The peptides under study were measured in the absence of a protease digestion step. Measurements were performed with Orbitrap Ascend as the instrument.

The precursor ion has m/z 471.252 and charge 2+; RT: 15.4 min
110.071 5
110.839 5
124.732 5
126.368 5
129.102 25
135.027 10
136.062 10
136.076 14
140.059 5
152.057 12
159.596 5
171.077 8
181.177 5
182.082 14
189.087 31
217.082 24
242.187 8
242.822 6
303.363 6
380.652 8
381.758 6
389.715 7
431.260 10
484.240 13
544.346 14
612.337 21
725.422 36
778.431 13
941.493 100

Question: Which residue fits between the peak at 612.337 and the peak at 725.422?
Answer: The gap is 113.085, which matches leucine or isoleucine (L/I), residue mass 113.084.

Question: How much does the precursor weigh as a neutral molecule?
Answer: The expression (m/z − 1.00728) × 2 evaluates to 940.489 Da.

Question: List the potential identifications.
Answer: SEIKSSKY [confident, 99%]

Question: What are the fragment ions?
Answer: imm(Y) (136.08); y1+ (182.08); a2+ (189.09); b2+ (217.08); KSSK internal (431.26); y4+ (484.24); y5+ (612.34); y6+ (725.42); precursor+ (941.49)

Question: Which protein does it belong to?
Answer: Selenide, water dikinase 2 (SEPHS2, Q99611), residues 388 to 395.

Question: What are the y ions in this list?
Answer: y1, y4, y5 and y6.

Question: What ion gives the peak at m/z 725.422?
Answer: For m/z 725.422, the assignment is y6+: the last 6 residues (IKSSKY), charge 1+.

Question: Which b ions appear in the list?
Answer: b2.